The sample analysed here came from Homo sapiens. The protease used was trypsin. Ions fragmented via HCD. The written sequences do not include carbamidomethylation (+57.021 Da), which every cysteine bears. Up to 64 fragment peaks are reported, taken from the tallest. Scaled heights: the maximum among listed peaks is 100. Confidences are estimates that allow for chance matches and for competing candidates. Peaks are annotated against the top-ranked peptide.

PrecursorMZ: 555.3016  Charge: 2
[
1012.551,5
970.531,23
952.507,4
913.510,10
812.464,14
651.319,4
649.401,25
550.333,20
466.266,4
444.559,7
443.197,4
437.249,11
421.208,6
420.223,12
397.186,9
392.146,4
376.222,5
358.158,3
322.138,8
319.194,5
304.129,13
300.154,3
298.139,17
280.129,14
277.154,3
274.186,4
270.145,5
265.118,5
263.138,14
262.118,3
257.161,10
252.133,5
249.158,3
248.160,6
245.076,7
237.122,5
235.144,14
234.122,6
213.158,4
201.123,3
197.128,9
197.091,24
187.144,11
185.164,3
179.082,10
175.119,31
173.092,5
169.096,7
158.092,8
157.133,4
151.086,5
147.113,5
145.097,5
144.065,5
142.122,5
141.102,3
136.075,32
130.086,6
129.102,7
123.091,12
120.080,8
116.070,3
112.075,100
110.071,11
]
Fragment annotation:
112.075,a1
136.075,Imm-Y
175.119,y1
649.401,y5
197.091,b2
970.531,y8
550.333,y4
298.139,b3
280.129,b3-H2O
263.138,internal-YV
235.144,internal-YV-CO
812.464,y6
304.129,internal-GTY-H2O
420.223,y3-NH3
437.249,y3
913.510,y7
257.161,y2-NH3
179.082,b2-H2O
322.138,internal-GTY
158.092,y1-NH3
169.096,a2
421.208,internal-GTYV
376.222,internal-YVI
270.145,a3
265.118,internal-TY
237.122,internal-TY-CO
213.158,internal-VI
274.186,y2
277.154,internal-IY
249.158,internal-IY-CO
185.164,internal-VI-CO
Possible identities: {"(+42.01)-PGTYVIYVR": "99%"}
Mods: acetylation on the N-terminus
Chemical formula: C53H80N12O14
Intensity explained: 72%
Protein: Filamin-B (FLNB, O75369)
Location: 1681-1689
Protein's organism: Homo sapiens
Precursor neutral mass: 1108.589 Da
Residues the ladder does not order: none